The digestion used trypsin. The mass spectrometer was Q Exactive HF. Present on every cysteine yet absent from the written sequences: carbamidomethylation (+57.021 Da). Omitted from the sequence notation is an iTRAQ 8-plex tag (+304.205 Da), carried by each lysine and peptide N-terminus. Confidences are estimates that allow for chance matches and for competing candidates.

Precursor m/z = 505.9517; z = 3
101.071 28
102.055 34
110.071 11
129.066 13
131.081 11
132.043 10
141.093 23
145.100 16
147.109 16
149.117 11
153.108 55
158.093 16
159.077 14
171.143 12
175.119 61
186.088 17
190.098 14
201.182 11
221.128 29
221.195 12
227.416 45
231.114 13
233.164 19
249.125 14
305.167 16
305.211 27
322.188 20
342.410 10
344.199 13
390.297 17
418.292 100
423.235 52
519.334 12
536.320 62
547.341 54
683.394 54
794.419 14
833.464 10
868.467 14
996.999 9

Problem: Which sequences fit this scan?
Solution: LETGQFLTFR, high, 99%

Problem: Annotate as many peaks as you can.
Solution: imm(Q) = 101.071; imm(E) = 102.055; internal TG-CO = 131.081; y(1)-NH3 = 158.093; internal TG = 159.077; y(1) = 175.119; internal GQ = 186.088; internal TF-CO = 221.128; internal TF-H2O = 231.114; internal TF = 249.125; tag ion = 305.211; y(2) = 322.188; b(1) = 418.292; y(3) = 423.235; y(4) = 536.320; b(2) = 547.341; y(5) = 683.394; y(6)-NH3 = 794.419; b(5) = 833.464; y(7) = 868.467

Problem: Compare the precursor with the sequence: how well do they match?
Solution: From the calculated m/z, 505.9539, an error of -4.4 ppm follows.

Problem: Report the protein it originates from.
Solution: Ubiquitin-like modifier-activating enzyme 6 (UBA6, A0A452F3E6), residues 239 to 248 (shared; other genes: 1).

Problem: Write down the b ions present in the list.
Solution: b1, b2 and b5.

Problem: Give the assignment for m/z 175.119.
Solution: m/z: 175.119 | Ion: y(1) | Description: the last residue (R), charge 1+